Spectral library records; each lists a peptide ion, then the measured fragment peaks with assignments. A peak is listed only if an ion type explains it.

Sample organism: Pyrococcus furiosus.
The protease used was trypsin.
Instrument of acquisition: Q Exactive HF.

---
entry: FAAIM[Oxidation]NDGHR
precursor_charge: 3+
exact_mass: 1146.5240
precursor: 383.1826
mzs: [120.081,175.120,191.119,219.113,369.200,373.158,598.264,681.305]
intensities: [1000,65,158,67,121,68,77,101]
label: ["imm F","y1","a2","b2","y3","y6^2","y5","y6-CH4SO"]
Confidence in the match: 99%

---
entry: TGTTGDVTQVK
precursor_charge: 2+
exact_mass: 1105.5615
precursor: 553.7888
mzs: [130.086,131.082,147.112,159.076,230.115,242.113,246.182,343.163,475.286,494.258,574.356,689.389,746.403,847.448]
intensities: [316,286,196,655,185,245,164,145,283,241,408,227,1000,322]
label: ["y1-NH3","a2","y1","b2","int(TQ)","b3-H2O","y2","b4-H2O","y4","y10-H2O^2","y5","y6","y7","y8"]
Confidence in the match: 99%